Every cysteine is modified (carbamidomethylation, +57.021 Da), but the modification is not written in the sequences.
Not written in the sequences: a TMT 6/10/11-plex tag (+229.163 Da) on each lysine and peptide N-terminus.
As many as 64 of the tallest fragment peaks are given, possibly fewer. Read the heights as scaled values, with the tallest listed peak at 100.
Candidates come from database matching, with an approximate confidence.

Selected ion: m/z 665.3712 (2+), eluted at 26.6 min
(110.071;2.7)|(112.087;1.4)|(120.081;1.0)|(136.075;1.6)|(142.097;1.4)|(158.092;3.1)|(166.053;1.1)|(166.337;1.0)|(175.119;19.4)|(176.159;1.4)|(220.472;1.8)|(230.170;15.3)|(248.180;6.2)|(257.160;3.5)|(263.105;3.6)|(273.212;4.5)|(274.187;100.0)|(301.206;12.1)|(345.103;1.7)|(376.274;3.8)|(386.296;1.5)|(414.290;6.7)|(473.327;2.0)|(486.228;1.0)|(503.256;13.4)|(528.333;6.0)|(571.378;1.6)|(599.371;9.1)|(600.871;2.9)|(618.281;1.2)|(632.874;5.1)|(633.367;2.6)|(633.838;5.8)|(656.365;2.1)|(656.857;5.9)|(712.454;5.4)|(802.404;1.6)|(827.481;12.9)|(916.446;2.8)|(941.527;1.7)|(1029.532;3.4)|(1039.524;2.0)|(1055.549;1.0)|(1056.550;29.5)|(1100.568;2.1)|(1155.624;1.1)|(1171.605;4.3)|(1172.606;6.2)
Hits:
1. ALNAIDNDVR (firm, 99%)
Modifications: only the fixed ones
Molecular formula: C53[13C]4H97N16[15N]O19
Theoretical neutral mass: 1328.7251 Da
Bond coverage: 9 of 9
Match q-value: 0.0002
Protein's organism: Oceanidesulfovibrio marinus
Order not fixed by the main ion series: none
Peak identities: y1+ +R = 175.119 | y2+ +V = 274.187 | y4+ +ND = 503.256 | y5+ +D = 618.281 | y7+ +AI = 802.404 | y8+ +N = 916.446 | y9+ +L = 1029.532 | b1+ +A = 301.206 | b2+ +L = 414.290 | b3+ +N = 528.333 | b4+ +A = 599.371 | b5+ +I = 712.454 | b6+ +D = 827.481 | b7+ +N = 941.527 | b8+ +D = 1056.550 | b9+ +V = 1155.624 | y1-NH3+ = 158.092 | y2-NH3+ = 257.160 | y4-NH3+ = 486.228 | b8-NH3+ = 1039.524 | a1+ = 273.212 | a2+ = 386.296 | a4+ = 571.378 | precursor-H2O++ = 656.365 | precursor-NH3++ = 656.857 | DND internal = 345.103 | R-NH3 immonium = 112.087 | whole tag = 230.170

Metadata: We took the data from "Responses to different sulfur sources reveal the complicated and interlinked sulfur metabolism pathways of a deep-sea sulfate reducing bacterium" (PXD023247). Sample source (organism): Oceanidesulfovibrio marinus. Conditions of this sample: run type: fraction series; strain: CS1; material: cells. Proteins were digested with trypsin. Instrument: Q Exactive Plus; fragmentation: HCD.